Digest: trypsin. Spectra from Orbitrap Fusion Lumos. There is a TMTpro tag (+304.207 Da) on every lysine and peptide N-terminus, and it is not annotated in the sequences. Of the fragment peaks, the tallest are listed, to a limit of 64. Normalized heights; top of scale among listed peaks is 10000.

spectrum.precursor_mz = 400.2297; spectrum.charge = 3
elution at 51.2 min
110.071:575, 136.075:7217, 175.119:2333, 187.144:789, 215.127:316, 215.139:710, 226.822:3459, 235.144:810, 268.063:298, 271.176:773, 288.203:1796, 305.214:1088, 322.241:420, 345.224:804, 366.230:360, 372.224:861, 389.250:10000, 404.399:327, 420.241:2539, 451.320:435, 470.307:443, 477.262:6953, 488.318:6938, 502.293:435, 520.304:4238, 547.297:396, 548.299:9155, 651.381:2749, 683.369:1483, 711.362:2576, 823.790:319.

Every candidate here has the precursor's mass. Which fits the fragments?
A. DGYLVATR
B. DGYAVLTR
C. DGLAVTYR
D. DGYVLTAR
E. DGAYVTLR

Answer: E
The counts of b and y ions that match are 3 for A, 6 for B, 3 for C, 3 for D and 9 for E.

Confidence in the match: 0.99
Fragment ions:
ion	m/z
imm. Y	136.075
y1	175.119
int. TL-CO	187.144
int. TL	215.139
y2-NH3	271.176
y2	288.203
intact tag	305.214
y3-NH3	372.224
y3	389.250
b1	420.241
y4-H2O	470.307
b2	477.262
y4	488.318
a3	520.304
b3	548.299
y5	651.381
a4	683.369
b4	711.362